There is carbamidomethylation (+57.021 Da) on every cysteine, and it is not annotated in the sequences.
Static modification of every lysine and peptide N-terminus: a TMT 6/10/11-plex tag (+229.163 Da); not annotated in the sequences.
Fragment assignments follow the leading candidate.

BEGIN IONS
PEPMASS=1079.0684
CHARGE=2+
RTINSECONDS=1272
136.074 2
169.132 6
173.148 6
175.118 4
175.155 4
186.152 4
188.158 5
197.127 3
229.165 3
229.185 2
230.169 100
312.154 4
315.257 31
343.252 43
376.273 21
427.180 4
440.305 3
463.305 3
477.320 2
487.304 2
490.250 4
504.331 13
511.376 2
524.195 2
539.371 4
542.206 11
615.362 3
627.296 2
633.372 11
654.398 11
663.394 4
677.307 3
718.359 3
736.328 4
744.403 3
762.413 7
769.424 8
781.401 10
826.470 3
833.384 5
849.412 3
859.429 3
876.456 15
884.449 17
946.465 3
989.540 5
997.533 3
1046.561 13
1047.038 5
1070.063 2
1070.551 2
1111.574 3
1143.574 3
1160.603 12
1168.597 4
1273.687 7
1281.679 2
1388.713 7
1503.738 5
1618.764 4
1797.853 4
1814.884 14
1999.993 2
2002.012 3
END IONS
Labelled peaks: internal PV-CO (169.132), internal PV (197.127), intact tag (230.169), internal PVD (312.154), a1 (315.257), b1 (343.252), y1 (376.273), internal PVDD (427.180), b2 (440.305), y2-NH3 (487.304), y2 (504.331), a3 (511.376), b3 (539.371), internal PVDDD (542.206), y3-H2O (615.362), y3 (633.372), b4 (654.398), y4-H2O (744.403), y4 (762.413), b5 (769.424), y5 (876.456), b6 (884.449), y6 (989.540), b7 (997.533), y7 (1046.561), parent-H2O++ (1070.063), parent-NH3++ (1070.551), b8 (1111.574), y8-NH3 (1143.574), y8 (1160.603), b9 (1168.597), y9 (1273.687), b10 (1281.679), y10 (1388.713), y11 (1503.738), y12 (1618.764), y14-NH3 (1797.853), y14 (1814.884)
Shortlist:
* LPVDDDINGLNEEQK (0.99)
Modifications: only the fixed ones
Chemical formula: C87[13C]8H155N21[15N]2O33
Mass error: -6.7 ppm
Matched intensity: 81%
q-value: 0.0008
Neutral mass: 2156.122 Da
Order not shown by the fragments: none

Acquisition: The digestion used trypsin. The technique used to fragment the peptides was HCD.